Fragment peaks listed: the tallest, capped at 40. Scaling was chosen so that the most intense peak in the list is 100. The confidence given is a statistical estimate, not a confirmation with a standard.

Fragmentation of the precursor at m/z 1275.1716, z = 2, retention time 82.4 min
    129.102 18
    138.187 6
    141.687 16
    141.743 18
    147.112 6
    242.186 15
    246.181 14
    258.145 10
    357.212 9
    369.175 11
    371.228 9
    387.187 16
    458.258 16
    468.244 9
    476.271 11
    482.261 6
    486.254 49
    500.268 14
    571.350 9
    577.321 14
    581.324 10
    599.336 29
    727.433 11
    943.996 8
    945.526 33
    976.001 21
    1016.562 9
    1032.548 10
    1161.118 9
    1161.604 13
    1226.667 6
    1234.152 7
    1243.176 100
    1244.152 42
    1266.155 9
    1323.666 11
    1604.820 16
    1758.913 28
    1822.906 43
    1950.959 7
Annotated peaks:
147.11 → y1 +K
246.18 → y2 +V
476.27 → y4 +TE
577.32 → y5 +T
945.53 → y9
1016.56 → y10 +A
1323.67 → y12 +C(cam)F
1822.91 → y17
976.00 → y18(2+) +K
1032.55 → y19(2+) +I
1161.12 → y22(2+) +TGV
387.19 → b4
486.25 → b5 +V
599.34 → b6 +I
727.43 → b7 +K
1226.67 → b12
1604.82 → b15 +C(cam)FA
129.10 → y1-H2O
357.21 → y3-H2O
458.26 → y4-H2O
1758.91 → y17-CH4SO
369.18 → b4-H2O
468.24 → b5-H2O
581.32 → b6-H2O
1243.18 → parent-CH4SO(2+)
1266.16 → parent-H2O(2+)
242.19 → internal IK
258.15 → internal TGV
371.23 → internal TGVI
Suggested sequence: VETGVIKPGM(ox)VVC(cam)FAPTGLTTEVK, confident, 99%
Modified residues: oxidation on M10 and carbamidomethylation on C13
Chemical formula: C113H189N27O35S2
Monoisotopic mass: 2548.3281 Da
Matched intensity: 79%
Backbone bonds with an ion: 12 of 23
Order not shown by the fragments: V1-E2, T3-G4, P8-V12, C13-F14, P16-L19, T21-E22

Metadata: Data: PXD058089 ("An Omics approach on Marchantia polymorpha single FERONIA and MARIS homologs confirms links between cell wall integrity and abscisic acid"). Sample: Marchantia polymorpha. Sample conditions: run type: fraction series; material: thallus with rhizoids; pooled conditions: Tak-1, Tak-2, Mpfer-1, Mpmri-1; extract: strong cation exchange fractionation; fraction: SCX fraction 6. Protease: trypsin. Which instrument and fragmentation? Q Exactive Plus and HCD.